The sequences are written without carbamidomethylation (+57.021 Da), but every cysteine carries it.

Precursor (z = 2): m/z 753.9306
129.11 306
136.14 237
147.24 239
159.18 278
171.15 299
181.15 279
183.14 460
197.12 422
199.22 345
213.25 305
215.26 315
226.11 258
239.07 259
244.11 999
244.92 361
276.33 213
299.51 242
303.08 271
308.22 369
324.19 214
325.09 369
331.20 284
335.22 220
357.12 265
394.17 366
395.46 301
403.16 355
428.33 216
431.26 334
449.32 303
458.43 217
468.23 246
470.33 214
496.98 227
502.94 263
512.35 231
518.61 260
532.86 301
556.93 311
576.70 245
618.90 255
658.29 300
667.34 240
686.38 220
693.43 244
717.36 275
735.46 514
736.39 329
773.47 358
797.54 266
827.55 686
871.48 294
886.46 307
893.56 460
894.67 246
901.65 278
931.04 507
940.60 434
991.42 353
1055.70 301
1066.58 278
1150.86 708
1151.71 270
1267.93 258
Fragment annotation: y1 +K at 147.24; y3 +GV at 303.08; y8 at 827.55; y9 +L at 940.60; y11 +PI at 1150.86; b2 +QD at 244.11; b3 +L at 357.12; y1-H2O at 129.11; y10-H2O^2 at 518.61; b2-H2O at 226.11; y11 13C at 1151.71
Peptide matches:
1. QDLPILPANIEGVK, strong
Mods: none
Chemical formula: C68H115N17O21
Mass error: +0.9 ppm
Share of listed intensity explained: 23%
Cleavages seen: 6 of 13
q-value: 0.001
Source protein: Transketolase (DR_2256, Q9RS71)
Residues: 525-538
Stretches of unproven order: Q1-D2, P4-I5, P7-E11, G12-V13

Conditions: The enzyme used for digestion was trypsin. Fragmentation = HCD. Fragment tolerance: 0.5 m/z.